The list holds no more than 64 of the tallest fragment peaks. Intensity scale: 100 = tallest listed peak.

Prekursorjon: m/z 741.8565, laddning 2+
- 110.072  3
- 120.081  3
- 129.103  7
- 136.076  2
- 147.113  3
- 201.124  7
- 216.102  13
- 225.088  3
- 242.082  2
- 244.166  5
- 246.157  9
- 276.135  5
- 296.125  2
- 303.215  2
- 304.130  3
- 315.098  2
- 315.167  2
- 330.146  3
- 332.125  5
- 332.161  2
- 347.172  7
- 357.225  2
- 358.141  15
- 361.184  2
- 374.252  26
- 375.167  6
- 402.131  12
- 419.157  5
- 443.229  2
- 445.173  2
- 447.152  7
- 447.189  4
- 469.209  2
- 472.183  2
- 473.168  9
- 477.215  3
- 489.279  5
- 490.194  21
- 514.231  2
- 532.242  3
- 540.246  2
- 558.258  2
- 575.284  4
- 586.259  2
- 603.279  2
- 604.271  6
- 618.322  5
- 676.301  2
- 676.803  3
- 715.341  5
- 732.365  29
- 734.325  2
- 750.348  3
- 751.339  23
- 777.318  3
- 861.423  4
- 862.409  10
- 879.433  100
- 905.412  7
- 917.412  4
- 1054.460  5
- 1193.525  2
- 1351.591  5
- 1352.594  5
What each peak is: nothing assigned
Leading candidate: unassigned
Measured neutral mass: 1481.698 Da

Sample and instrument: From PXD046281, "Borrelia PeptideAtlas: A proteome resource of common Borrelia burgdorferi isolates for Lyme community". Material from Borreliella burgdorferi was analysed. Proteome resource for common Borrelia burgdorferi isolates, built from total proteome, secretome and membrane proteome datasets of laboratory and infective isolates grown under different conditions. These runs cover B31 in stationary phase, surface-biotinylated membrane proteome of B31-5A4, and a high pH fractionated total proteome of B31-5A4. Sample details: run type: fraction series; strain: B31-5A4; extract: total proteome, high pH reversed-phase fractionation; fraction: fraction 11.